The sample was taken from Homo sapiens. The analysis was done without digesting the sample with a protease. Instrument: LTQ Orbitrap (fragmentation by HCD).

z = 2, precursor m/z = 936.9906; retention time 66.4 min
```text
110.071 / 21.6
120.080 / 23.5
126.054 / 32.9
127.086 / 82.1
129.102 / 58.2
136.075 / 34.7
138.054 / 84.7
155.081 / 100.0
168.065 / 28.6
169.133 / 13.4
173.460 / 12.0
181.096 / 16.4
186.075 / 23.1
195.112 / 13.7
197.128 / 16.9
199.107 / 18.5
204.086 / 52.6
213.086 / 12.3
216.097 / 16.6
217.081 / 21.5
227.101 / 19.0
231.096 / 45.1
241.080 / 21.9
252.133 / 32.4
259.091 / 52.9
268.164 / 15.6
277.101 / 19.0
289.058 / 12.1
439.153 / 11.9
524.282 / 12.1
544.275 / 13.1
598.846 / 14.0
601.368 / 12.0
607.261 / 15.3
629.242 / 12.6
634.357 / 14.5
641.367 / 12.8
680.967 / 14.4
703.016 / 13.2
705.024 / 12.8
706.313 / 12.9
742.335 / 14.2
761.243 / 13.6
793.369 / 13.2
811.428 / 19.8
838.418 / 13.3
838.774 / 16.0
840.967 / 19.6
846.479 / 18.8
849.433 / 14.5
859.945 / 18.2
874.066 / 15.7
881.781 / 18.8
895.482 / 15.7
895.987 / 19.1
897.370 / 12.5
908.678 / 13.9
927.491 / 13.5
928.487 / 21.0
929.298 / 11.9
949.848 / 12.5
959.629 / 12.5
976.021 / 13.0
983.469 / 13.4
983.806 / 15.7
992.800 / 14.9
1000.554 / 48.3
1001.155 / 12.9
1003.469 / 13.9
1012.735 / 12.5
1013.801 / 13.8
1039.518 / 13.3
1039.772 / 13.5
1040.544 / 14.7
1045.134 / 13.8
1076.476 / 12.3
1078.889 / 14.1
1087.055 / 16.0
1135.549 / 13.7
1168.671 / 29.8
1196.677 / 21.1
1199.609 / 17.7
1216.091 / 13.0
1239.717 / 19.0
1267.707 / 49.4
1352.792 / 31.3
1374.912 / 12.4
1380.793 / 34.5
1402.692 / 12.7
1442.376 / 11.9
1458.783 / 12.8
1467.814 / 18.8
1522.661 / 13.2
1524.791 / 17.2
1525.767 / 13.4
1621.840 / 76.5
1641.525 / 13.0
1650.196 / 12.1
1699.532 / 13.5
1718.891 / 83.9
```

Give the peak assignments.
ion	m/z
y2 +EE	277.101
y14	1524.791
y15 +P	1621.840
y15^2	811.428
y16 +P	1718.891
y16^2	859.945
b2 +GP	155.081
b3 +P	252.133
b10	1000.554
b12 +PV	1196.677
b12^2	598.846
b13 +A	1267.707
b13^2	634.357
b14 +L	1380.793
b15 +S	1467.814
y2-18	259.091
a2	127.086
a13	1239.717
a14	1352.792
precursor-17^2	928.487
int PVA	268.164

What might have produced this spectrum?
1. GPPPPLRVGEPVALSEEE (99%)